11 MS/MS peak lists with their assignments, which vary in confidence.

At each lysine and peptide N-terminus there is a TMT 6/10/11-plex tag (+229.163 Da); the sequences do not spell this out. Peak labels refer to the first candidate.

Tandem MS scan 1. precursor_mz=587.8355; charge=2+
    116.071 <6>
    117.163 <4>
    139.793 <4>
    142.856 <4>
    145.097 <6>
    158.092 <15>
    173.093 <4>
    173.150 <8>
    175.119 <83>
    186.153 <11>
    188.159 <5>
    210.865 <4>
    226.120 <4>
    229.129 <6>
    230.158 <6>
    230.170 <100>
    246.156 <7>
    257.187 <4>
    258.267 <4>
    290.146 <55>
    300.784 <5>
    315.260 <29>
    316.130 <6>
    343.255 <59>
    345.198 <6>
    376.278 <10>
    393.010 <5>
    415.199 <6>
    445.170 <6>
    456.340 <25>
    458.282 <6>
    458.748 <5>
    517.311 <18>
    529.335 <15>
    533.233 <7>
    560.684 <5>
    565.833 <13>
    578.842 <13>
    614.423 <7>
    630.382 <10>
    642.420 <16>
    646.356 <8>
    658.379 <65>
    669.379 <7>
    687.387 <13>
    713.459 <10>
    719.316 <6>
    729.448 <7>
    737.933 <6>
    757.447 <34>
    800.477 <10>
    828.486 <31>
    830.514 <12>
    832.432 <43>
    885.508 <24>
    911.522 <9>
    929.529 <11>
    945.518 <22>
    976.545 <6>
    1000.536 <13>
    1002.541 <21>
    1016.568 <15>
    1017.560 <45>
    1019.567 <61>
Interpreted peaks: -
What it could be: not identified
Observed mass: 1173.656 Da

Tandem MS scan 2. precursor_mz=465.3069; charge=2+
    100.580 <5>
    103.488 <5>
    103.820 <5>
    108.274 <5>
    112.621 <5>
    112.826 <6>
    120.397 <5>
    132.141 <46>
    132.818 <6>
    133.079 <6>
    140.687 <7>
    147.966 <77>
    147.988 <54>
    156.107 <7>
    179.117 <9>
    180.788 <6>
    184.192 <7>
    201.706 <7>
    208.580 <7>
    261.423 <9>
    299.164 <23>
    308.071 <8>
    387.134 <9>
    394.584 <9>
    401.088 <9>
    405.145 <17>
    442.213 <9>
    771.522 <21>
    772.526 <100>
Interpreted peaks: -
What it could be: unassigned
Observed mass: 928.599 Da

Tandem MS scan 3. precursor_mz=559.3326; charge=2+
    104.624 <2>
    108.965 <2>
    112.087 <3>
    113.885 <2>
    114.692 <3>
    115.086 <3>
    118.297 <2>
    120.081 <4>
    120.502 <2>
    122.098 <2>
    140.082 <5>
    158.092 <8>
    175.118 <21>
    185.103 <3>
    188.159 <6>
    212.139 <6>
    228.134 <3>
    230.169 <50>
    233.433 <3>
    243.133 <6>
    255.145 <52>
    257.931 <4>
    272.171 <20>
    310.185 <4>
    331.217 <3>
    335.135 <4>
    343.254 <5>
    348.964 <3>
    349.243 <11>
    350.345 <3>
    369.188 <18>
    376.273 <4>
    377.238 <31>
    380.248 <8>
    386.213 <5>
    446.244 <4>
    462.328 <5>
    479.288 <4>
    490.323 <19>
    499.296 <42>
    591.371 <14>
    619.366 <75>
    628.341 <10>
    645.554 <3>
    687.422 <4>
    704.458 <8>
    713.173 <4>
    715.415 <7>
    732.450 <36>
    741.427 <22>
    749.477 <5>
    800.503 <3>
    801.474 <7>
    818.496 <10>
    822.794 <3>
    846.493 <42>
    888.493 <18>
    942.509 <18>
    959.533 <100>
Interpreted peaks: -
What it could be: unknown
Observed mass: 1116.651 Da

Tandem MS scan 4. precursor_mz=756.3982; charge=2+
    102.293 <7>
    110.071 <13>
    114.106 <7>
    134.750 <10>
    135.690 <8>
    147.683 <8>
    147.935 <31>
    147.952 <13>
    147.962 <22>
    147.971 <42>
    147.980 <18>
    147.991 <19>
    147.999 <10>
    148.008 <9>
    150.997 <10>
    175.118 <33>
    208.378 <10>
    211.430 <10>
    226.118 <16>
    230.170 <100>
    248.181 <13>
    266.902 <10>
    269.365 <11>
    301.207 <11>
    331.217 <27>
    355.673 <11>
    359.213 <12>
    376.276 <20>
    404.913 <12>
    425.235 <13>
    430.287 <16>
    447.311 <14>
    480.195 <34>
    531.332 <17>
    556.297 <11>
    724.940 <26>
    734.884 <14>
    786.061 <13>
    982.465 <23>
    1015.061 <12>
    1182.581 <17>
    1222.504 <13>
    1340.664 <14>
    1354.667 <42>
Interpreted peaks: -
What it could be: no reliable match
Observed mass: 1510.782 Da

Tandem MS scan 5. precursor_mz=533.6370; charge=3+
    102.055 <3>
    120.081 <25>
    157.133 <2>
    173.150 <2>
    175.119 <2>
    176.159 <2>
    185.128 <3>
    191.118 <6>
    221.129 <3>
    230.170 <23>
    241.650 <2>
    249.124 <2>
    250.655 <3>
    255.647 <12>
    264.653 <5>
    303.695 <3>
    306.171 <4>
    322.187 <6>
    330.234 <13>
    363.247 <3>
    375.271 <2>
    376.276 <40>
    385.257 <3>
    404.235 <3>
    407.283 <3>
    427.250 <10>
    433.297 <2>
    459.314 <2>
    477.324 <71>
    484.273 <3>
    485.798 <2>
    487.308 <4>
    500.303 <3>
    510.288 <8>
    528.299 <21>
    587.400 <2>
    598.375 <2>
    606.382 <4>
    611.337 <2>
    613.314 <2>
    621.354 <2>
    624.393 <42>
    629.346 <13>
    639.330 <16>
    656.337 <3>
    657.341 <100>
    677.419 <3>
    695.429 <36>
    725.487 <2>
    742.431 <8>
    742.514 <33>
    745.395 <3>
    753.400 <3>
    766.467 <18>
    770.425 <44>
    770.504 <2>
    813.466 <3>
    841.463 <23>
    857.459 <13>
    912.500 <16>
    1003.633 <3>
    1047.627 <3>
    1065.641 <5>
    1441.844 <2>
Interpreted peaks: -
What it could be: no reliable match
Observed mass: 1597.889 Da

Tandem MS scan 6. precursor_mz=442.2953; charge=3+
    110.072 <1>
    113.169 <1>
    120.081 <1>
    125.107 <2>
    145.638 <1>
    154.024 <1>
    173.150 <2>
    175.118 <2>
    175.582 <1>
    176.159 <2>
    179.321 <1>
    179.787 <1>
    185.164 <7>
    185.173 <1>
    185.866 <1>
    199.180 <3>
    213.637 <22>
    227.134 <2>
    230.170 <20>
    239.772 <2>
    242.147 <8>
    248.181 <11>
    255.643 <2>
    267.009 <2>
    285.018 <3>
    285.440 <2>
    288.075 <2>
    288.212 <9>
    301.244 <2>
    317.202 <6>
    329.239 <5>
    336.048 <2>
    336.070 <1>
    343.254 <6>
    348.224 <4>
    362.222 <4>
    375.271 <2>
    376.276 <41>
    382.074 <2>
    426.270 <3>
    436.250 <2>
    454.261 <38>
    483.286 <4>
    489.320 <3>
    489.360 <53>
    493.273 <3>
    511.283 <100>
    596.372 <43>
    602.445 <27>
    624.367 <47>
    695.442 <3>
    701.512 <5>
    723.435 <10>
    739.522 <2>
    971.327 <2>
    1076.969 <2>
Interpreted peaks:
y1 376.276
y2 489.360
y3 602.445
y4 701.512
b1 317.202
b2 454.261
b3 511.283
b4 624.367
b5 723.435
b5 2+ 362.222
b2-H2O 436.250
b3-H2O 493.273
a2 426.270
a3 483.286
a4 596.372
a5 695.442
H immonium 110.072
whole tag 230.170
What it could be: {"SHGLVILK": "98%"}
Calculated monoisotopic mass: 1323.8644 Da | Precursor mass error: -0.2 ppm | Share of listed intensity explained: 77% | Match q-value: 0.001 | Observed mass: 1323.864 Da

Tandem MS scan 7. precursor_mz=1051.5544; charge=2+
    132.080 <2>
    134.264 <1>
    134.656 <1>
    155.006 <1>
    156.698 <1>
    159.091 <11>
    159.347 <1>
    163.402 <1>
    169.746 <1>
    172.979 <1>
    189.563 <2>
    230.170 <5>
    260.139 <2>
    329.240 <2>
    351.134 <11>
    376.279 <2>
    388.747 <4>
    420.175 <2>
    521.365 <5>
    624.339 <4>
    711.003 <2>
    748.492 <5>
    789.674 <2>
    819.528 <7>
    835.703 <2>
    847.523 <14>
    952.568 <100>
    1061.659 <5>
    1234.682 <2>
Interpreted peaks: -
What it could be: none found
Observed mass: 2101.094 Da

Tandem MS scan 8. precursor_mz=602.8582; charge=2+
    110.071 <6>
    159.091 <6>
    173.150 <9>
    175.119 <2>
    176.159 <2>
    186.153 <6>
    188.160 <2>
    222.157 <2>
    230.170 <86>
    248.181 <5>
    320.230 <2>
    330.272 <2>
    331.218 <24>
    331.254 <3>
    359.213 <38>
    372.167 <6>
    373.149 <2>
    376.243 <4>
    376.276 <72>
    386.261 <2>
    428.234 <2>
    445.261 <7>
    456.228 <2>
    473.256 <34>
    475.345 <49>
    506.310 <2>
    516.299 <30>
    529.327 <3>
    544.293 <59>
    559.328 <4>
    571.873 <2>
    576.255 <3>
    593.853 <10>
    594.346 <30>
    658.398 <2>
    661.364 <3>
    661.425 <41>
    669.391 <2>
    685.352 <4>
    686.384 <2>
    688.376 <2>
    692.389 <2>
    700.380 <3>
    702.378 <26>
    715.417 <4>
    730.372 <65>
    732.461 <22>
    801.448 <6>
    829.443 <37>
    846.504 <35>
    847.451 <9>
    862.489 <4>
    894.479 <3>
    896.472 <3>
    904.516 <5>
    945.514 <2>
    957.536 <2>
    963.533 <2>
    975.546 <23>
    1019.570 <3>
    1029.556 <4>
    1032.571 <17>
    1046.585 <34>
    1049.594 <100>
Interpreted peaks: -
What it could be: no confident match
Observed mass: 1203.702 Da

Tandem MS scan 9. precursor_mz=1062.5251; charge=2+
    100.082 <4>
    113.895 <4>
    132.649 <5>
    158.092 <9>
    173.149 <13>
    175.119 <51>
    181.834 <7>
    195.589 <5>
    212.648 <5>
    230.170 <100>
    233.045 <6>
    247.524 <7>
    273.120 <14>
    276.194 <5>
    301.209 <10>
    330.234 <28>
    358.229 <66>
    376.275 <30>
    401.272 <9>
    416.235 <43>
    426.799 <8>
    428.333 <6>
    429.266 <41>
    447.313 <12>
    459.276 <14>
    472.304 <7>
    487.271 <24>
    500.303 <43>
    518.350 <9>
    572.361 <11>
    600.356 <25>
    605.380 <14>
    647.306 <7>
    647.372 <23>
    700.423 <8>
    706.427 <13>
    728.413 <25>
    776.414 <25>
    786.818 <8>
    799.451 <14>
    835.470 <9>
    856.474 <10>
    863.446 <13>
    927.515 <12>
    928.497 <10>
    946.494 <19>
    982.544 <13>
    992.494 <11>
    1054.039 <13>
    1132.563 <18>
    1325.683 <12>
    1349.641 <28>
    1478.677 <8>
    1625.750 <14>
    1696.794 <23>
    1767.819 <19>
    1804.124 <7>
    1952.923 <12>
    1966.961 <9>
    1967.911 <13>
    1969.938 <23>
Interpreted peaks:
y1 175.119
y10 946.494
y12 1132.563
b1 358.229
b2 429.266
b3 500.303
b4 647.372
b5 776.414
b6 863.446
b7 992.494
y1-NH3 158.092
y2-NH3 273.120
a1 330.234
a2 401.272
a3 472.304
whole tag 230.170
What it could be: {"QAAFESEGESLGAGLSADR": "98%"}
Calculated monoisotopic mass: 2123.0334 Da | Precursor mass error: +1.1 ppm | Share of listed intensity explained: 45% | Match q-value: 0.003 | Protein match: Engulfment and cell motility 3 (ELMO3, A0A8P0P7B2) | Observed mass: 2123.036 Da

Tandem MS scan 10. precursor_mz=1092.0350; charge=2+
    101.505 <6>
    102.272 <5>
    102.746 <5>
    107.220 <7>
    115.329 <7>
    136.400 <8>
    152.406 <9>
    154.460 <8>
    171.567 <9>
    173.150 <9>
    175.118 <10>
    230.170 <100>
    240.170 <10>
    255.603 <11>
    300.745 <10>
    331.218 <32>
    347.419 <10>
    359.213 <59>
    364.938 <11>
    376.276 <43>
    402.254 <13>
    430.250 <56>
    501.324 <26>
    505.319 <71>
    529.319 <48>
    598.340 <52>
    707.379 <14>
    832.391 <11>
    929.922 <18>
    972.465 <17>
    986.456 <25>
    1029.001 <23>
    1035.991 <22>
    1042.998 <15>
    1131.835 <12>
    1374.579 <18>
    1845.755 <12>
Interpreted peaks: -
What it could be: no reliable match
Observed mass: 2182.055 Da

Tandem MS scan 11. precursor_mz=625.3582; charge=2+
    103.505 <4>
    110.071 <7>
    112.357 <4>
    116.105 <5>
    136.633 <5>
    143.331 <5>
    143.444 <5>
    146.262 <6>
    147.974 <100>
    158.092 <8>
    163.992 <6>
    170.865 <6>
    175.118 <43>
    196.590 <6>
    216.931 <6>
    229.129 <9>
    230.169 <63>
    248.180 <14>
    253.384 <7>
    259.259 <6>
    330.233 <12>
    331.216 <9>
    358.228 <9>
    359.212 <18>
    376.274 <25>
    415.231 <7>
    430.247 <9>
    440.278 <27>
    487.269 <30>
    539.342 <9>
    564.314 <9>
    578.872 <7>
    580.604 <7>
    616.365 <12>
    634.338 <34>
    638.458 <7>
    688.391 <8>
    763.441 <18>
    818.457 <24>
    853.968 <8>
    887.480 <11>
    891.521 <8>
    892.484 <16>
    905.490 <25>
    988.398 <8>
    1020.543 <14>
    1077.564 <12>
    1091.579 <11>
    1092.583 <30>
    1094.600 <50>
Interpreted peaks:
y1 175.118
y7 763.441
y8 892.484
b1 358.228
b2 487.269
b3 634.338
b5 818.457
b6 905.490
y1-NH3 158.092
y2-NH3 229.129
y4-NH3 415.231
b6-H2O 887.480
a1 330.233
whole tag 230.169
What it could be: {"QEFLASVAR": "90%"}
Calculated monoisotopic mass: 1248.7029 Da | Precursor mass error: -0.9 ppm | Share of listed intensity explained: 39% | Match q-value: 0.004 | Protein match: Ankyrin repeat and IBR domain-containing protein 1 (ANKIB1, A0A8C0N5U4) | Observed mass: 1248.702 Da

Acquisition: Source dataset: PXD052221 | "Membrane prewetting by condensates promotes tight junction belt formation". Species: Canis lupus familiaris. Digestion: trypsin. Spectra from Orbitrap Fusion Lumos.